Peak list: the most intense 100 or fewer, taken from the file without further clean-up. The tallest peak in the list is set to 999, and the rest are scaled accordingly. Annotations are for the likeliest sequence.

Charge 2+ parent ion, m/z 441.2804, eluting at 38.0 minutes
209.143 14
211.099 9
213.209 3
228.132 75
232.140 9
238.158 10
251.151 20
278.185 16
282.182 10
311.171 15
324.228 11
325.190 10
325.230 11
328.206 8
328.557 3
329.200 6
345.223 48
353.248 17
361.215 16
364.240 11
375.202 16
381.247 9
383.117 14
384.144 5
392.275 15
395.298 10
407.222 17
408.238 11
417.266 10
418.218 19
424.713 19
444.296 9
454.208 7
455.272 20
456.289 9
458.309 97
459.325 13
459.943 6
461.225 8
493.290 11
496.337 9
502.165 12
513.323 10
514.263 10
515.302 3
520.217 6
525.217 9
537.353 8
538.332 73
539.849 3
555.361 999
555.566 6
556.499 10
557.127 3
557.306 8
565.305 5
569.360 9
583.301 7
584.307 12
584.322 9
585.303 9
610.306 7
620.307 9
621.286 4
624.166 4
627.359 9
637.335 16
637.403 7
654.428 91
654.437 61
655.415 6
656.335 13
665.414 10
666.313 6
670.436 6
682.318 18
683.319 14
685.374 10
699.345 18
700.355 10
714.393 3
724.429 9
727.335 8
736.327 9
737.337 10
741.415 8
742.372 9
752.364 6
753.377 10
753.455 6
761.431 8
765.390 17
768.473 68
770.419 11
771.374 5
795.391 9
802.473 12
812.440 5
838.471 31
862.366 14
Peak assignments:
mz,ion
232.14,y(2)
345.22,y(3)
458.31,y(4)
555.36,y(5)
278.19,y(5)^2
654.43,y(6)
768.47,y(7)
228.13,b(2)
538.33,y(5)-NH3
637.40,y(6)-NH3
407.22,b(4)-NH3
311.17,int(NVP)
324.23,int(PLL)
381.25,int(PLLG)
Proposed sequence: LNVPLLGR
Certainty: 0.99
Mods: none
Calculated mass: 880.5494 Da
Matched intensity: 63%
Backbone bonds with an ion: 6 of 7
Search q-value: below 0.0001
Protein match: Iron-sulfur cluster carrier protein (CCNA_02180, A0A0H3CBE0)
Protein positions: 316-323
Stretches of unproven order: G7-R8

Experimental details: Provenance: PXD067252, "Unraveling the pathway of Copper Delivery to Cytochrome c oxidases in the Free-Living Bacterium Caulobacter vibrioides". The sample originates from Caulobacter vibrioides NA1000. The sample: strain: NA1000; material: whole cells. Protein digestion was performed with trypsin. Analysis was carried out on timsTOF Pro.